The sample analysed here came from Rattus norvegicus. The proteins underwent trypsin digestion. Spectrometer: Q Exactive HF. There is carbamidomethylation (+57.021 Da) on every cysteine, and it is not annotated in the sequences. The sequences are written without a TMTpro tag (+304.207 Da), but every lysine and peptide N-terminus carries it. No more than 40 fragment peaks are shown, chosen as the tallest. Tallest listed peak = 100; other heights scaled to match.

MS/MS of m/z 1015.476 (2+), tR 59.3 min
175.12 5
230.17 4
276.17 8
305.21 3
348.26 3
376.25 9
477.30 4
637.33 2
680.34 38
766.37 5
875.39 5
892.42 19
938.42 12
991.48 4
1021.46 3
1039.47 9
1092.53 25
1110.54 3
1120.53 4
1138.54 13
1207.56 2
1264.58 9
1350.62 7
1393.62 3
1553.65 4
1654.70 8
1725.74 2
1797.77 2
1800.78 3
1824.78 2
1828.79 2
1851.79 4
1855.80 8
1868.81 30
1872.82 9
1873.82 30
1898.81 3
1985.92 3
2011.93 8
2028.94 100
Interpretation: ATCEGDTVPDFQETR
Confidence: almost certain, 99%
Theoretical neutral mass: 2028.9383 Da
Matched intensity: 50%
Bonds covered: 11 of 14
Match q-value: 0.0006
From protein: Endophilin-B2 (Sh3glb2, Q5PPJ9)
Protein positions: 186-200
Organism: Rattus norvegicus
Peak identities: 175.12 (y1); 276.17 (y2); 305.21 (cleaved tag); 348.26 (a1); 376.25 (b1); 477.30 (b2); 637.33 (b3); 680.34 (y5); 766.37 (b4); 875.39 (y7-NH3); 892.42 (y7); 938.42 (b6); 991.48 (y8); 1021.46 (b7-H2O); 1039.47 (b7); 1092.53 (y9); 1110.54 (a8); 1120.53 (b8-H2O); 1138.54 (b8); 1207.56 (y10); 1264.58 (y11); 1350.62 (b10); 1393.62 (y12); 1553.65 (y13); 1654.70 (y14)